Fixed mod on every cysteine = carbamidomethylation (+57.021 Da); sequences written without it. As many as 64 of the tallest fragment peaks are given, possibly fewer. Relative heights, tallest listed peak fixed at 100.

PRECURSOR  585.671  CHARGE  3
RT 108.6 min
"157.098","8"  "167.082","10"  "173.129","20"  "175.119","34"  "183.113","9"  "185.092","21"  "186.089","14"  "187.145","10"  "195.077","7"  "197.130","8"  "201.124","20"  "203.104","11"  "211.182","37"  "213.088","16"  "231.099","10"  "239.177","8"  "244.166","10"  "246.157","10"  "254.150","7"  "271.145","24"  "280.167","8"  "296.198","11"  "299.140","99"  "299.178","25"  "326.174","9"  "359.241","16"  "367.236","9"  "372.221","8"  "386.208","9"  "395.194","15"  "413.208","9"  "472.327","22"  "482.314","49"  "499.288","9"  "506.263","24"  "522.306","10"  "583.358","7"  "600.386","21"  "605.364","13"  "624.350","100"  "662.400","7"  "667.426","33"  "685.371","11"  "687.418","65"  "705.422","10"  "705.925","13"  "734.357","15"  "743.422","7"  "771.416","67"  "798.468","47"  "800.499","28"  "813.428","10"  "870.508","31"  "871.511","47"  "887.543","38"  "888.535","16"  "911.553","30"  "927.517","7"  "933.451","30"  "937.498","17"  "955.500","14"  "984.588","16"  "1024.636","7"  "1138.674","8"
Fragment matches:
m/z 175.119: y1+ +R
m/z 246.157: y2+ +A
m/z 359.241: y3+ +L
m/z 472.327: y4+ +L
m/z 600.386: y5+ +Q
m/z 687.418: y6+ +S
m/z 800.499: y7+ +L
m/z 887.543: y8+ +S
m/z 984.588: y9+ +P
m/z 624.350: b6+
m/z 771.416: b7+ +F
m/z 386.208: b7++
m/z 955.500: b9+ +PS
m/z 583.358: y5-NH3+
m/z 870.508: y8-NH3+
m/z 937.498: b9-H2O+
m/z 743.422: a7+
m/z 326.174: int(PLD)
First choice: AARPLDFPSLSQLLAR (confidence 99%)
PTMs: none | Matched intensity: 38% | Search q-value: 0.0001 | Source protein: Vitellogenin domain-containing protein (101743290, A0A8R2M810) | Residues: 359-374 | Species: Bombyx mori
Another precursor seems to contribute: ETISLANLIMGKPPLR, charge 3, m/z 585.01; its peaks: b2+ 231.099, y4+ 482.314, y6+ 667.426, y7+ 798.468, y8+ 911.553, y9+ 1024.636, y10+ 1138.674

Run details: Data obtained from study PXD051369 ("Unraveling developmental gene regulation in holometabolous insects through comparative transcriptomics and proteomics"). Source organism: Bombyx mori. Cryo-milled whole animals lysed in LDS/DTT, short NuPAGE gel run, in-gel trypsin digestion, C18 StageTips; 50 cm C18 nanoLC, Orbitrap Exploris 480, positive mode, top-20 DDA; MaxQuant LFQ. Sample details: material: whole animal; time: pupa, day 3 post-pupation; stage: pupa. Proteolysis: trypsin. Spectra were recorded on Orbitrap Exploris 480 using HCD fragmentation.